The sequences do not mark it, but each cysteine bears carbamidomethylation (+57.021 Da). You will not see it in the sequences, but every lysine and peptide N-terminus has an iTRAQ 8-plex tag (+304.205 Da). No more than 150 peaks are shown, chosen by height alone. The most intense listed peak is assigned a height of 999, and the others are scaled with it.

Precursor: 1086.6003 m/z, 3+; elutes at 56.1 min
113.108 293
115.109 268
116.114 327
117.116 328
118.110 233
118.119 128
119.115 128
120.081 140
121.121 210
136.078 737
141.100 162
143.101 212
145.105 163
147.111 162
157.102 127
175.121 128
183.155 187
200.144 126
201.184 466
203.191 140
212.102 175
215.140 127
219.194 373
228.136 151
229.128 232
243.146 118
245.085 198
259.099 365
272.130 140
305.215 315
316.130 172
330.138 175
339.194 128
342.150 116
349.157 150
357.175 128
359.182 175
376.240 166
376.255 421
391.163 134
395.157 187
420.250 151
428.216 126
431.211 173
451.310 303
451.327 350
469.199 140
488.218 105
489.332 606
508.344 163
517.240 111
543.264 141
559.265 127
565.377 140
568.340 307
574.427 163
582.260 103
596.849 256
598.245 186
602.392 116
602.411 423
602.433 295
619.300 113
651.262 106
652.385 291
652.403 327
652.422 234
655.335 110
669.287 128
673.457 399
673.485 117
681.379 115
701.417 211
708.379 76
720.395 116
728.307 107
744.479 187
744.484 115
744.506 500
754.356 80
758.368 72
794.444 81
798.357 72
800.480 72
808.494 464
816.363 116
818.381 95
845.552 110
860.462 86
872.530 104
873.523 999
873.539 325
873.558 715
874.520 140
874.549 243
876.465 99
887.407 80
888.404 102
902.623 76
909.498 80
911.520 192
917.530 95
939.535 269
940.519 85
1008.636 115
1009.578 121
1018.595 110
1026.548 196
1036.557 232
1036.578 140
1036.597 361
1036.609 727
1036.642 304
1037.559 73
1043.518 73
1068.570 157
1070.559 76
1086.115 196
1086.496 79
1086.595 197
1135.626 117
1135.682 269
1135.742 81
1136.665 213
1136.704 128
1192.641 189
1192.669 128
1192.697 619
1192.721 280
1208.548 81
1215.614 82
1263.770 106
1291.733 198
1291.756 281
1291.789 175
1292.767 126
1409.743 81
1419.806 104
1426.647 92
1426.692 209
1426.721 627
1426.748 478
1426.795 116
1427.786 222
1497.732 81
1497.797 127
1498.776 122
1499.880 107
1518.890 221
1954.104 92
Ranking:
- ALIAAEYVGVQVELAPNFEMGVSNK (confidence 99%)
Modifications: only the fixed ones; Formula: C133[13C]14H237N35[15N]2O43S; Theoretical neutral mass: 3256.7627 Da; Precursor error: +5.0 ppm; Backbone bonds with an ion: 20 of 24; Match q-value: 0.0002
What each peak is: 113.108 -> tag reporter, 115.109 -> tag reporter, 116.114 -> tag reporter, 117.116 -> tag reporter, 118.110 -> tag reporter, 118.119 -> tag reporter, 119.115 -> tag reporter, 121.121 -> tag reporter, 136.078 -> imm Y, 305.215 -> intact tag, 376.240 -> y4++, 376.255 -> b1, 391.163 -> internal-NFE, 451.310 -> y1, 488.218 -> internal-PNFE, 489.332 -> b2, 574.427 -> a3, 602.411 -> b3, 652.385 -> y3, 673.457 -> b4, 744.484 -> b5, 808.494 -> y5, 873.539 -> b6, 874.549 -> b6 iso1, 939.535 -> y6, 1018.595 -> b7-H2O, 1036.597 -> b7, 1068.570 -> y7, 1086.595 -> prec+++, 1135.682 -> b8, 1192.697 -> b9, 1263.770 -> a10, 1291.756 -> b10, 1292.767 -> b10 iso1, 1419.806 -> b11, 1426.721 -> y10, 1497.797 -> y11, 1518.890 -> b12

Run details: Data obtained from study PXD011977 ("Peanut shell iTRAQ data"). Source organism: Arachis hypogaea. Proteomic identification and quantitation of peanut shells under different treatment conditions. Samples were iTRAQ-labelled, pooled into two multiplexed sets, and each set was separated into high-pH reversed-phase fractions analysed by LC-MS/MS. Recorded for this sample: run type: fraction series; material: shell; extract: high-pH reversed-phase peptide fraction; itraq channels: mixed treatment conditions. The protein sample was treated with trypsin for digestion. Run on TripleTOF 5600.